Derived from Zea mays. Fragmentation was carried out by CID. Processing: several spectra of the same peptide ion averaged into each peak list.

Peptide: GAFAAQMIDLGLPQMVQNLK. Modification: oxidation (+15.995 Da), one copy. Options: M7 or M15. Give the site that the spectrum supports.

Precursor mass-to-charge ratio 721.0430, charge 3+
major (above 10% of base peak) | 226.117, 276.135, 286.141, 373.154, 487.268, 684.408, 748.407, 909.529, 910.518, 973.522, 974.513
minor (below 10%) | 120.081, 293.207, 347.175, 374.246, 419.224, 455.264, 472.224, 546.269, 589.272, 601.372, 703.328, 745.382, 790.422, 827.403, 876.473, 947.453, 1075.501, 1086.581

The site that agrees with y8^2+ at 487.268, y6 at 748.407 and y8 at 973.522 is M15 and not M7. The modified residue is M15: GAFAAQMIDLGLPQM(ox)VQNLK.

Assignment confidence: 99%
Peak annotations: 973.522 (y8); 487.268 (y8^2+); 909.529 (y8-CH4SO); 974.513 (y8 M+1); 748.407 (y6); 684.408 (y6-CH4SO); 373.154 (PQM(ox) internal); 226.117 (PQ internal); 286.141 (DLG internal); 276.135 (b3); 910.518 (y8-CH4SO M+1); 120.081 (Imm-F); 347.175 (b4); 601.372 (y5); 472.224 (PQM(ox)V internal); 876.473 (y7); 455.264 (y8-CH4SO^2+); 374.246 (y3); 1075.501 (b11); 546.269 (b6); 1086.581 (y9); 790.422 (b8)